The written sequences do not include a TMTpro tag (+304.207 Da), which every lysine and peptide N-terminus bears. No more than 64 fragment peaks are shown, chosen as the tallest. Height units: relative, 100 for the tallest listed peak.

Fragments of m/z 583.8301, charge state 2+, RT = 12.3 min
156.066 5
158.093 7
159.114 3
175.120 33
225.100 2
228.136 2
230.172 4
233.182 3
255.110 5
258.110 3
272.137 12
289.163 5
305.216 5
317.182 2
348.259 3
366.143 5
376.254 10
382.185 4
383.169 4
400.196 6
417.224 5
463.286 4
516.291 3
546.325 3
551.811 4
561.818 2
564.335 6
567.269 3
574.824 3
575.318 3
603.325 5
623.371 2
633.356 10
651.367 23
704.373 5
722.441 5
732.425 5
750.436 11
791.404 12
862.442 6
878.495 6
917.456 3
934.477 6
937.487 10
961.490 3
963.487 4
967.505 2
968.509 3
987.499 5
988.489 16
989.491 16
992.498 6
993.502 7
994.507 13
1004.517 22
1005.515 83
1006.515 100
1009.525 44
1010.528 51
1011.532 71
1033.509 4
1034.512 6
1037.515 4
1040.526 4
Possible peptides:
* ASTSVQNR	firm
PTMs: only the fixed ones | Calculated monoisotopic mass: 1165.6376 Da | Precursor error: +6.9 ppm | Explained intensity: 26% | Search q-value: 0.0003 | From protein: Phospholipid-transporting ATPase IA (Atp8a1, P70704) | Observed mass: 1165.646 Da | Stretches of unproven order: none
Peak identities:
- y1, 175.120
- b4, 651.367
- y2-NH3, 272.137
- y7, 791.404
- b5, 750.436
- b1, 376.254
- b4-H2O, 633.356
- y1-NH3, 158.093
- b6, 878.495
- b3, 564.335
- y3-NH3, 400.196
- b5-H2O, 732.425
- cleaved tag, 305.216
- y6, 704.373
- y2, 289.163
- a5, 722.441
- y5, 603.325
- y3, 417.224
- b2, 463.286
- y4, 516.291
- prec-NH3++, 575.318
- prec-H2O++, 574.824
- a1, 348.259
- b3-H2O, 546.325
- a4, 623.371

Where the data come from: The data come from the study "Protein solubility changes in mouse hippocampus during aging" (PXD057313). The sample originates from Mus musculus. The proteins had been digested by trypsin. Which instrument and fragmentation? Orbitrap Exploris 480 and HCD.